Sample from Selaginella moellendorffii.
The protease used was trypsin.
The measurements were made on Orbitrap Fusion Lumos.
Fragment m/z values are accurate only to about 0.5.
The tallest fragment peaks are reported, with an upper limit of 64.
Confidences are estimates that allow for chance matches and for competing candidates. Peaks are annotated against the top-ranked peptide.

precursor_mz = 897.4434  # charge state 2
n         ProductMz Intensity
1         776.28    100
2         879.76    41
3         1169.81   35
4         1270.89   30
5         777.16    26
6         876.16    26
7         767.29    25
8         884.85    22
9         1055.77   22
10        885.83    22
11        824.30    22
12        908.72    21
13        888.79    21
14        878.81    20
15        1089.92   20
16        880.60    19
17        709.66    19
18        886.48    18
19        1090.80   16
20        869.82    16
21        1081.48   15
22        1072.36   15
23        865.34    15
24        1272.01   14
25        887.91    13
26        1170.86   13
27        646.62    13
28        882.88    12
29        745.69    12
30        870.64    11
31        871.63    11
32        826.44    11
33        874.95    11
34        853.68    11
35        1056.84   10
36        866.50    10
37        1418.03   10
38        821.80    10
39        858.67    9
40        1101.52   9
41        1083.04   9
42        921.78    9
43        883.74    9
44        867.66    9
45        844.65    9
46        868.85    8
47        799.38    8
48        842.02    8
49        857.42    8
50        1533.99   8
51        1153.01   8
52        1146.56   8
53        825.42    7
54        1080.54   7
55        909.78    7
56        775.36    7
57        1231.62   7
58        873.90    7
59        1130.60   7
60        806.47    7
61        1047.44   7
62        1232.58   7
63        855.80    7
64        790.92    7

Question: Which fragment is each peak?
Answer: y5 (646.62) | y6 +V (745.69) | y7 +Y (908.72) | y8 +F (1055.77) | y9 +N (1169.81) | y10 +T (1270.89) | y11 +F (1418.03) | y11 2+ (709.66) | y12 2+ +D (767.29) | y13 2+ +N (824.30) | b7 (886.48) | b9-H2O (1130.60) | precursor-H2O 2+ (888.79) | y7 isotope (909.78) | y8 isotope (1056.84) | y9 isotope (1170.86) | y10 isotope (1272.01)

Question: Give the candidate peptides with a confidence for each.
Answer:
1. FNDFTNFYVEELKK (very strong)